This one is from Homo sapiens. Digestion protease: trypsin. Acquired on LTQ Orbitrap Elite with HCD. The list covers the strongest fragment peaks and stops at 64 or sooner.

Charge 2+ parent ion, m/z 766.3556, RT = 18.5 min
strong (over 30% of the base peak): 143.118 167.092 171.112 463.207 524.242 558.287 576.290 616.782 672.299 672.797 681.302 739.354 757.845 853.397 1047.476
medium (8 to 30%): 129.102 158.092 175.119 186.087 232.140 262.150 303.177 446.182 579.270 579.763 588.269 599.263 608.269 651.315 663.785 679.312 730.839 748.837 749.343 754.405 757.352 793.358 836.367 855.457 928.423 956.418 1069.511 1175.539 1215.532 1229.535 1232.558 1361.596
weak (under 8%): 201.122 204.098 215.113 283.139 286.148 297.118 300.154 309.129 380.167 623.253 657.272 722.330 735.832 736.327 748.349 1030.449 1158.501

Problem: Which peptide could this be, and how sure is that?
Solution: AVEGQH(+57.02)NYLC(+57.02)AGR (0.90)

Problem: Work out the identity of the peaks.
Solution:
m/z 175.119: y1
m/z 232.140: y2
m/z 303.177: y3
m/z 463.207: y4
m/z 576.290: y5
m/z 739.354: y6
m/z 853.397: y7
m/z 1047.476: y8
m/z 524.242: y8 2+
m/z 1175.539: y9
m/z 588.269: y9 2+
m/z 1232.558: y10
m/z 616.782: y10 2+
m/z 1361.596: y11
m/z 681.302: y11 2+
m/z 730.839: y12 2+
m/z 171.112: b2
m/z 300.154: b3
m/z 679.312: b6
m/z 793.358: b7
m/z 956.418: b8
m/z 1069.511: b9
m/z 1229.535: b10
m/z 158.092: y1-NH3
m/z 215.113: y2-NH3
m/z 286.148: y3-NH3
m/z 446.182: y4-NH3
m/z 722.330: y6-NH3
m/z 836.367: y7-NH3
m/z 1030.449: y8-NH3
m/z 1158.501: y9-NH3
m/z 579.763: y9-NH3 2+
m/z 1215.532: y10-NH3
m/z 608.269: y10-NH3 2+
m/z 672.299: y11-H2O 2+
m/z 672.797: y11-NH3 2+
m/z 143.118: a2
m/z 651.315: a6
m/z 928.423: a8
m/z 757.352: precursor-H2O 2+
m/z 757.845: precursor-NH3 2+
m/z 186.087: int. GQ
m/z 309.129: int. H(+57.02)N
m/z 380.167: int. GQH(+57.02)

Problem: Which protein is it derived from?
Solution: Glucocorticoid receptor (NR3C1, P04150), residues 448 to 460 (other genes whose proteins hold it: 1).